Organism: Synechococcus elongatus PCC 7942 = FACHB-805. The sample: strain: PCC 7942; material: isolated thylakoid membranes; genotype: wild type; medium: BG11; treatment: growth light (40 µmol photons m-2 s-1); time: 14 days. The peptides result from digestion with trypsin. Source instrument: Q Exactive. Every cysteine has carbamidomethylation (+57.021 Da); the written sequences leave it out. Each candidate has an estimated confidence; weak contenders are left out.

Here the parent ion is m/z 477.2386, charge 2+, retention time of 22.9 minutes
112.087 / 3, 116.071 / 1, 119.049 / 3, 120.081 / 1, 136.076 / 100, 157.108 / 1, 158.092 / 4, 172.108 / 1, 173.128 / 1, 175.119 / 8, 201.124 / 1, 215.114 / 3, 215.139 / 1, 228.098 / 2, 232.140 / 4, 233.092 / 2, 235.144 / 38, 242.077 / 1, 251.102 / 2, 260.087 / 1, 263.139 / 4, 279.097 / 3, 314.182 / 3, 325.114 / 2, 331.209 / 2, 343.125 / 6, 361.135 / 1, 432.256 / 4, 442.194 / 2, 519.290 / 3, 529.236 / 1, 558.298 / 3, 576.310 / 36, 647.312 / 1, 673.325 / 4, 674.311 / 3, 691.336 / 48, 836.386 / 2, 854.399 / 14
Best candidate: VYDGSTVGR [99%]
Modified residues: none
Molecular formula: C40H64N12O15
Monoisotopic mass: 952.4614 Da
Precursor error: +1.3 ppm
Matched intensity: 92%
Protein match: Uncharacterized AAA domain-containing protein ycf46 (Synpcc7942_0417, Q31R70)
Residues: 295-303
Taxon: Synechococcus elongatus
Precursor neutral mass: 952.463 Da
Residues whose order the peaks leave open: none
Peak identities: 136.076 (imm Y) | 691.336 (y7) | 235.144 (a2) | 576.310 (y6) | 854.399 (y8) | 175.119 (y1) | 432.256 (y4) | 232.140 (y2) | 158.092 (y1-NH3) | 673.325 (y7-H2O) | 263.139 (b2) | 215.114 (y2-NH3) | 279.097 (int. YD) | 314.182 (y3-NH3) | 112.087 (imm R-NH3) | 558.298 (y6-H2O) | 519.290 (y5) | 674.311 (y7-NH3) | 331.209 (y3) | 251.102 (int. YD-CO) | 836.386 (y8-H2O) | 260.087 (int. DGS) | 157.108 (y1-H2O) | 173.128 (int. TV-CO) | 201.124 (int. TV) | 361.135 (int. DGST) | 242.077 (int. DGS-H2O)